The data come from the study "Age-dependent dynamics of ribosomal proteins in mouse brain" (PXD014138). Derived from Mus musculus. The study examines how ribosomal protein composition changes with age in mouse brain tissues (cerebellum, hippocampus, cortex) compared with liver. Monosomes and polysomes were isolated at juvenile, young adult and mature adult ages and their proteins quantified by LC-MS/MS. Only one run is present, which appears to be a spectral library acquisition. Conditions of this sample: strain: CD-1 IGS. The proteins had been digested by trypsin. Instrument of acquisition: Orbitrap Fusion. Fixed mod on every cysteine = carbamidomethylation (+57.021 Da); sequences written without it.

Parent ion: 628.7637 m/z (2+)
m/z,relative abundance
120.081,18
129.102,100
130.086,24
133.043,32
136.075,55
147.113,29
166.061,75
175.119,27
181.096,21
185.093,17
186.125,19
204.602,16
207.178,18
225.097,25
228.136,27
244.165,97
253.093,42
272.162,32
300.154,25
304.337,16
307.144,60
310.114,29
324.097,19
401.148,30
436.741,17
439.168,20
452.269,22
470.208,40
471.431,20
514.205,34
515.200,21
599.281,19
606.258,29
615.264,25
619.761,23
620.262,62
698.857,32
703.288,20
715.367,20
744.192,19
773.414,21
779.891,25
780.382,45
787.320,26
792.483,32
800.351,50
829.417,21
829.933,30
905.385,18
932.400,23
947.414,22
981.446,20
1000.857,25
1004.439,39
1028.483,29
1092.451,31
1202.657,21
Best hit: (fo)-HSGFGLCYCK (0.85)
Modifications: formylation on the N-terminus; Molecular formula: C54H77N15O16S2; Precursor mass error: +1.1 ppm; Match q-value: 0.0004; From protein: Flavin-containing monooxygenase 1 (Fmo1, P50285); Protein's organism: Mus musculus; Order not fixed by the main ion series: L6-C7
Ions assigned: 147.113 [y(1) +K]; 307.144 [y(2) +C]; 470.208 [y(3) +Y]; 800.351 [y(6) +GLC]; 947.414 [y(7) +F]; 1004.439 [y(8) +G]; 166.061 [b(1) +(fo)-H]; 253.093 [b(2) +S]; 310.114 [b(3) +G]; 514.205 [b(5) +FG]; 787.320 [b(7) +LC]; 129.102 [y(1)-H2O]; 130.086 [y(1)-NH3]; 439.168 [b(4)-H2O]; 225.097 [a(2)]; 619.761 [precursor-H2O++]; 120.081 [imm(F)]; 133.043 [imm(C(cam))]; 136.075 [imm(Y)]